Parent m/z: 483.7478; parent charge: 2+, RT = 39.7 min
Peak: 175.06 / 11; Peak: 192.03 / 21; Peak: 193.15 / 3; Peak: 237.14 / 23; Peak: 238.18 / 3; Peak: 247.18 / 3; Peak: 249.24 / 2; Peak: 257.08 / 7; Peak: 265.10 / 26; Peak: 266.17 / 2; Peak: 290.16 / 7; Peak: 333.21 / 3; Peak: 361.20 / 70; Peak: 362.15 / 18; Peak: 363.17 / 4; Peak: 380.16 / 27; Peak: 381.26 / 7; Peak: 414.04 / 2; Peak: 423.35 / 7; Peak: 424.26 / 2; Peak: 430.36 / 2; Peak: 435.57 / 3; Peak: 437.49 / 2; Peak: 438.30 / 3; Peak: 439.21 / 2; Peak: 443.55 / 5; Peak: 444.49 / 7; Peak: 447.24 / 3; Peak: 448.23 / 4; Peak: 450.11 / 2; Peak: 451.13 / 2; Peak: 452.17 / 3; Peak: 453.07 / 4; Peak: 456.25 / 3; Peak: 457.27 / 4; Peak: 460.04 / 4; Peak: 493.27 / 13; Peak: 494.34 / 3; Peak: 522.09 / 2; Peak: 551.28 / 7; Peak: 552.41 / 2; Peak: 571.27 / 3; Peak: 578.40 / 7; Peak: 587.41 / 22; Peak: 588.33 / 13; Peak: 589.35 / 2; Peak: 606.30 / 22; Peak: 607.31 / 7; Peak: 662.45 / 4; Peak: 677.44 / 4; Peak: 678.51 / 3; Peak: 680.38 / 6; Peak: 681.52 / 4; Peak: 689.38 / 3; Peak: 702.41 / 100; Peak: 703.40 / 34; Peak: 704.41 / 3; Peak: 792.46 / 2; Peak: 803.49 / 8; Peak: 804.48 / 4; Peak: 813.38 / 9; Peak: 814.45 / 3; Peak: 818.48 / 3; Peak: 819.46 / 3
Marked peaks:
ion	m/z
y1+	175.06
a2+	237.14
b2-H2O+	247.18
b2+	265.10
y2+	290.16
y3+	361.20
b3+	380.16
b3+ 13C	381.26
y4-H2O+	456.25
y4-NH3+	457.27
b4+	493.27
b4+ 13C	494.34
y5+	587.41
b5+	606.30
b5+ 13C	607.31
b6+	677.44
y6+	702.41
y6+ 13C	703.40
b7+	792.46
y7+	803.49
y7+ 13C	804.48
Proposed peptide: YTDLIADR, probability 99%
Mods: none
Calculated mass: 965.4818 Da
Mass error: -0.8 ppm
Bond coverage: 7 of 7
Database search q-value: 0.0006
Protein match: RNA-binding protein (TCDM_03380, V5BNY3)
Neutral mass: 965.481 Da

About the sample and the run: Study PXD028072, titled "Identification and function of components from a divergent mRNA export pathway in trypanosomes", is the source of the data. Organism(s): Trypanosoma cruzi Dm28c. Conditions of this sample: strain: Dm28c; treatment: pull-down bait TcSub2. Digestion protease: trypsin. Measured on LTQ Orbitrap XL ETD. Expect fragment mass errors of up to 0.5 m/z.